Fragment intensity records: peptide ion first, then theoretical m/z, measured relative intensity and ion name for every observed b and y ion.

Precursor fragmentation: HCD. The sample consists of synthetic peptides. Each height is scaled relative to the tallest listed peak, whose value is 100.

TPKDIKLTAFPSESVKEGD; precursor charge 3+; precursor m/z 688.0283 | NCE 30
134.045 9 y1
191.066 4 y2
199.108 11 b2
320.109 4 y3
327.203 6 b3
342.208 2 b6++
398.750 7 b7++
442.230 10 b4
448.204 31 y4
449.274 8 b8++
474.219 100 y9++
484.792 17 b9++
547.272 8 y5
547.754 18 y10++
555.314 16 b5
558.327 32 b10++
606.853 5 b11++
634.304 17 y6
650.369 3 b12++
683.409 7 b6
714.890 3 b13++
763.347 11 y7
796.493 7 b7
807.940 3 b15++
810.928 2 y15++
850.379 24 y8
868.441 2 y16++
871.988 1 b16++
897.540 3 b8
932.489 3 y17++
947.432 79 y9
968.578 6 b9
981.015 1 y18++
1094.500 9 y10
1115.646 17 b10
1165.537 3 y11
1266.585 3 y12

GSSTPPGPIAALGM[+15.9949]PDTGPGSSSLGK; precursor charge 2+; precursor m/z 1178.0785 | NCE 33
145.061 6 b2
147.113 6 y1
204.134 30 y2
232.093 1 b3
317.218 17 y3
333.140 4 b4
404.250 22 y4
430.193 3 b5
491.282 22 y5
527.246 1 b6
578.314 11 y6
584.267 10 b7
625.290 2 y13++
635.336 4 y7
732.389 42 y8
789.410 35 y9
794.404 6 b9
865.441 6 b10
886.448 1 y19++
890.458 46 y10
914.959 2 y20++
936.479 7 b11
963.485 7 y21++
1005.485 6 y11
1012.012 100 y22++
1049.563 4 b12
1062.536 1 y23++
1102.537 70 y12
1106.584 2 b13
1249.573 4 y13
1253.620 3 b14
1306.594 19 y14
1419.678 9 y15
1490.716 9 y16
1561.753 7 y17
1925.964 5 y21

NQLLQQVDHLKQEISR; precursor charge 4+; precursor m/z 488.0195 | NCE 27
175.119 10 y1
243.109 49 b2
262.151 5 y2
316.672 3 y5++
337.530 4 y8+++
356.193 19 b3
375.235 7 y3
380.719 5 y6++
408.895 3 y10+++
437.261 6 y7++
451.581 9 y11+++
469.277 3 b4
494.267 38 y12+++
504.278 8 y4
505.791 16 y8++
531.962 100 y13+++
563.304 31 y9++
563.309 31 b14+++
569.656 79 y14+++
597.336 3 b5
612.343 6 y15+++
612.838 36 y10++
632.336 14 y5
676.868 64 y11++
740.897 59 y12++
760.431 7 y6
797.439 19 y13++
844.460 3 b14++
873.515 3 y7

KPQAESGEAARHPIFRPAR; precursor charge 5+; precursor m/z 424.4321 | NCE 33
175.119 37 y1
216.131 7 y5+++
226.155 35 b2
286.177 26 y7+++
323.693 24 y5++
343.209 11 y3
354.214 19 b3
380.235 26 y6++
407.576 15 y10+++
428.761 40 y7++
431.255 60 y11+++
474.269 21 y12+++
493.276 64 y13+++
497.291 20 y8++
522.287 100 y14+++
554.293 22 b5
565.301 33 y15+++
588.980 19 y16+++

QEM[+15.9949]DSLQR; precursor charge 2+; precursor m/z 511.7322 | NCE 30
175.119 62 y1
258.108 16 b2
303.178 70 y2
383.182 24 y6++
405.144 2 b3
416.262 50 y3
503.294 73 y4
618.321 100 y5
765.356 48 y6
894.399 16 y7

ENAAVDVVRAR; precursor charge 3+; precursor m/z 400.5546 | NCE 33
175.119 100 y1
244.093 5 b2
300.701 78 y5++
358.214 46 y6++
407.748 82 y7++
443.267 62 y8++
478.785 51 y9++
501.326 8 y4
535.807 10 y10++
715.421 13 y6

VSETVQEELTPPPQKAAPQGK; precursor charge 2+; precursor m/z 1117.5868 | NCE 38
187.108 8 b2
204.134 8 y2
316.150 2 b3
332.193 2 y3
417.198 21 b4
429.246 53 y4
500.283 12 y5
516.266 4 b5
571.320 11 y6
699.415 10 y7
924.526 18 y9
1021.579 42 y10
1118.632 100 y11
1219.679 8 y12
1332.763 2 y13
1461.806 3 y14